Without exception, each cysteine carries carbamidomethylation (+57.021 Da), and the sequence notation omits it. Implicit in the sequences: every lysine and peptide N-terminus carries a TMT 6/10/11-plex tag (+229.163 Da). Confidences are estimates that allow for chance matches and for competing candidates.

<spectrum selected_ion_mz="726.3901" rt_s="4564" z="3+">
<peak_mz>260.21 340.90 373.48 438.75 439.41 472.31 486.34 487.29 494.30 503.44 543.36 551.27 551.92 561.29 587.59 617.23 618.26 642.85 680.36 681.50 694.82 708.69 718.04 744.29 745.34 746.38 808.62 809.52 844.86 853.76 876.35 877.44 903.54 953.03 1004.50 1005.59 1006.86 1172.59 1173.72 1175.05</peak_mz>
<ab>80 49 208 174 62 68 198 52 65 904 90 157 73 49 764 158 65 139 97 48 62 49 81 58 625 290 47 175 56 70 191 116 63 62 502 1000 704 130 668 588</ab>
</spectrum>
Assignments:
- y4, 472.31
- y5 +A, 543.36
- y6 +H, 680.36
- y6++, 340.90
- y7 +E, 809.52
- y9 +PV, 1005.59
- y9++, 503.44
- y11 +PA, 1173.72
- y11++, 587.59
- b2 +QQ, 486.34
- b3 +M, 617.23
- b4 +Q, 745.34
- b5 +M, 876.35
- b5++, 438.75
- b6 +Q, 1004.50
- b7++ +P, 551.27
- b8 +A, 1172.59
- b13++, 853.76
- y9-H2O++, 494.30
- b4++ or y3, 373.48
- y12-NH3++ or y12-H2O++, 642.85
- b2 iso1, 487.29
- b3 iso1, 618.26
- y6 iso1, 681.50
- b4 iso1, 746.38
- b5 iso1, 877.44
Candidates:
1. QQMQMQPAPVEHAVVVR (high)
PTMs: only the fixed ones | Formula: C91[13C]4H158N27[15N]O26S2 | Monoisotopic mass: 2176.1448 Da | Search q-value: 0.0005 | Protein: Ribosome production factor 1 (PAPYR_6219, A0ABQ8UI52) | Measured neutral mass: 2176.148 Da | Peptide ends: one end was not made by the enzyme | Order not shown by the fragments: Q1-Q2, P9-V10, V14-R17

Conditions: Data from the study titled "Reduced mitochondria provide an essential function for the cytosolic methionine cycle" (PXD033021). The sample was prepared from Paratrimastix pyriformis. Sample details: material: cells; tmt channels: differential centrifugation subcellular fractions (LOPIT). Enzyme used for proteolysis: trypsin. Setup: Orbitrap Fusion, CID. Fragment masses are of low resolution, good to about 0.5 m/z.